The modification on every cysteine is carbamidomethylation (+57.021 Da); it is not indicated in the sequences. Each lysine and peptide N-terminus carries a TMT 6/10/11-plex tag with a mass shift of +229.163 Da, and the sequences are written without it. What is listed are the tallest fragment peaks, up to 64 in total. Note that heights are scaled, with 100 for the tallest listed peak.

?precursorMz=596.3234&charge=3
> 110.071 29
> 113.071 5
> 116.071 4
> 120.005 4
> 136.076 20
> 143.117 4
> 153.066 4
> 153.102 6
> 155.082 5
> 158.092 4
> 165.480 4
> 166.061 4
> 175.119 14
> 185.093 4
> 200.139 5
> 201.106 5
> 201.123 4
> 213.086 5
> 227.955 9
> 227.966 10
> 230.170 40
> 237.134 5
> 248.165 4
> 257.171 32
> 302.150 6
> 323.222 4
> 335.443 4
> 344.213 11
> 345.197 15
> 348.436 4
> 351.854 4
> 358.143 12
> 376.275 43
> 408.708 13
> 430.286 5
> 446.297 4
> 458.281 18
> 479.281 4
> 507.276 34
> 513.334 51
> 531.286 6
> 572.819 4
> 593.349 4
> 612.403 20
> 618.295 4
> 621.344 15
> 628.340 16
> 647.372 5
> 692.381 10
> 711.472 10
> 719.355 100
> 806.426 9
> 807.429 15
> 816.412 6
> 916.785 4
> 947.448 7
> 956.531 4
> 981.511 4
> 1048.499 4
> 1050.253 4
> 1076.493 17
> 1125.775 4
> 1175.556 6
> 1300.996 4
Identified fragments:
y1	376.275
y2	513.334
y2(2+)	257.171
y3	612.403
y4	711.472
b1	344.213
b2	507.276
b4	719.355
b5	816.412
b6	947.448
b7	1076.493
b8	1175.556
a2	479.281
a7	1048.499
int(PD-CO)	185.093
int(PD)	213.086
int(VH)	237.134
int(PME)	358.143
immonium H	110.071
immonium Y	136.076
cleaved tag	230.170
What it could be:
1. NYPDPMEVVHK, 0.99
PTMs: only the fixed ones | Calculated mass: 1785.9489 Da | Precursor mass error: -0.3 ppm | Bonds covered: 9 of 10 | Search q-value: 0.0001 | Protein's organism: Drosophila melanogaster | Observed mass: 1785.948 Da

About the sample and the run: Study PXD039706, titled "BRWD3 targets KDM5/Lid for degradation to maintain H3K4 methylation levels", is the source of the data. Source organism: Drosophila melanogaster. Sample conditions: material: embryos; time: 18-24 h after egg laying; extract: anti-HA immunoprecipitation; mixed conditions: BRWD3-HA IP and Oregon-R control IP, 3 replicates each. The digesting enzyme was trypsin. Fragmentation: HCD; instrument: Orbitrap Fusion.